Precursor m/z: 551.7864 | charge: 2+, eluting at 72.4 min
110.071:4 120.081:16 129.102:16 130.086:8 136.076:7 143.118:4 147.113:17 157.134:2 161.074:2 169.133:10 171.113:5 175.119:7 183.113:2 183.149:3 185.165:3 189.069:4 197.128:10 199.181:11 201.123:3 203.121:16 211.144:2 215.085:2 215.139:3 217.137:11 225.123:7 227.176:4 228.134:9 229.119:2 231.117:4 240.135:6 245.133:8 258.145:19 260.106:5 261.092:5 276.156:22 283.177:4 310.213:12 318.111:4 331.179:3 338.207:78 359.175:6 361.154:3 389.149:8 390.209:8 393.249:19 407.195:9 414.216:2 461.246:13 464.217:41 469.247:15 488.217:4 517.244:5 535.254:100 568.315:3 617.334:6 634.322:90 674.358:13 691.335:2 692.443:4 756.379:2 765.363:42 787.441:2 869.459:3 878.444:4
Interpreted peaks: 147.11 (y1), 276.16 (y2), 407.20 (y3), 464.22 (y4), 535.25 (y5), 634.32 (y6), 765.36 (y7), 878.44 (y8), 225.12 (b2), 338.21 (b3), 469.25 (b4), 568.32 (b5), 129.10 (y1-H2O), 130.09 (y1-NH3), 258.15 (y2-H2O), 517.24 (y5-H2O), 197.13 (a2), 310.21 (a3), 143.12 (internal-VA-CO), 161.07 (internal-GM-CO), 171.11 (internal-VA), 189.07 (internal-GM), 203.12 (internal-MV-CO), 217.14 (internal-LM-CO), 228.13 (internal-VAG), 231.12 (internal-MV), 245.13 (internal-LM), 260.11 (internal-AGM), 261.09 (internal-ME), 318.11 (internal-GME), 359.18 (internal-MVAG), 389.15 (internal-AGME)
Peptide candidates:
#1 (-17.03)-QLLMVAGMEK (prob. 99%)
Elemental formula: C48H83N11O14S2; Calculated mass: 1101.5562 Da; Bonds covered: 8 of 9; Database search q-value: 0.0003; From protein: Aspartate--tRNA(Asp/Asn) ligase (aspS, A0A857DHC8); Protein positions: 204-213
Looks chimeric with: LIEELAEALGGVAGASR (3+), giving 175.12 (y1), 227.18 (b2), 390.21 (y4), 461.25 (y5), 617.33 (y7), 674.36 (y8), 787.44 (y9), 869.46 (b8)

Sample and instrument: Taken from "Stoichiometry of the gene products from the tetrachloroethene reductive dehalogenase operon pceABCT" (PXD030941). The sample was obtained from Dehalobacter restrictus. The protease here was trypsin. Fragmentation: HCD; instrument: Orbitrap Exploris 480.